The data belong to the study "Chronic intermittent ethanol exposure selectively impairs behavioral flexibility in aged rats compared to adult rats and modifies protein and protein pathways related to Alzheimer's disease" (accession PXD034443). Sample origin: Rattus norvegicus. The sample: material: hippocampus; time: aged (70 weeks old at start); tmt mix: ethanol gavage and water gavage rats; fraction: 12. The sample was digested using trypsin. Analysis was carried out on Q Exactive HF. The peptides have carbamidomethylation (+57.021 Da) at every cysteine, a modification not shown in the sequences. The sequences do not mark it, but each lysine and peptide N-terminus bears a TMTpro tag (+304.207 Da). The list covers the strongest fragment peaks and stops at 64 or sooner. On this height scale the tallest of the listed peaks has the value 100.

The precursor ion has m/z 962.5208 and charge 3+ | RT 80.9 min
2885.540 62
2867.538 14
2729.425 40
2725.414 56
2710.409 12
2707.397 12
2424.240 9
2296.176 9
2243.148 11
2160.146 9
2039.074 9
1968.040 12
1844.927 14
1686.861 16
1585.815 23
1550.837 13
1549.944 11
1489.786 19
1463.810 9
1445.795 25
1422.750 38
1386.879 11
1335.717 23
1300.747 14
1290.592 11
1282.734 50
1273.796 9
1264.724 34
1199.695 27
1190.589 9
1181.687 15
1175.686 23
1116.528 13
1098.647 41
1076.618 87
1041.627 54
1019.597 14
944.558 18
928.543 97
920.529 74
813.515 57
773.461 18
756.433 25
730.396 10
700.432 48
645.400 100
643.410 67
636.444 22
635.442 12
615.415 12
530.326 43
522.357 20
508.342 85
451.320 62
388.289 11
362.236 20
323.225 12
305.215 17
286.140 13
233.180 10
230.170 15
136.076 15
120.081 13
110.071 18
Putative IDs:
1. GPAIGIDLGTTYSCVGVFQHGK, 0.99
Modifications: only the fixed ones; Chemical formula: C117[13C]14H207N29[15N]4O37S; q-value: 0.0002; Precursor neutral mass: 2884.541 Da
Peaks accounted for: 110.071 immonium H; 120.081 immonium F; 136.076 immonium Y; 286.140 internal GID; 305.215 intact tag; 362.236 b1; 451.320 y1; 508.342 y2; 530.326 b3; 615.415 a4; 643.410 b4; 645.400 y3; 700.432 b5; 756.433 y4-NH3; 773.461 y4; 813.515 b6; 920.529 y5; 928.543 b7; 1019.597 y6; 1041.627 b8; 1076.618 y7; 1098.647 b9; 1175.686 y8; 1181.687 b10-H2O; 1199.695 b10; 1282.734 b11-H2O; 1300.747 b11; 1335.717 y9; 1422.750 y10; 1445.795 b12-H2O; 1463.810 b12; 1550.837 b13; 1585.815 y11; 1686.861 y12; 1844.927 y14; 2243.148 y18; 2885.540 prec